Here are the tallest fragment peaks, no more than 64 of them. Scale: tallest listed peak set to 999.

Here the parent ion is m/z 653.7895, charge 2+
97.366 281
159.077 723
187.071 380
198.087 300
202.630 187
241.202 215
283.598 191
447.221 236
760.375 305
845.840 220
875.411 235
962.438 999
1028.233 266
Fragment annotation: b2 (159.077) | int. GE (187.071) | b3-H2O (198.087) | y5 (447.221) | y8 (760.375) | y9 (875.411) | y10 (962.438)
Rank 1: ASGESDLEAGDGAK (90%)
Modifications: none
Monoisotopic mass: 1305.5685 Da
Mass error: -3.1 ppm
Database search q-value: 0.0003
Organism: Paracoccus denitrificans

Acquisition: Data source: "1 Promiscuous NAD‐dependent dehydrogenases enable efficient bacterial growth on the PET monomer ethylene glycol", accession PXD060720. Sample source (organism): Paracoccus denitrificans SD1. Experimental condition: material: cells. The enzyme used for digestion was trypsin. Fragmentation by HCD; spectra measured on Orbitrap Exploris 480.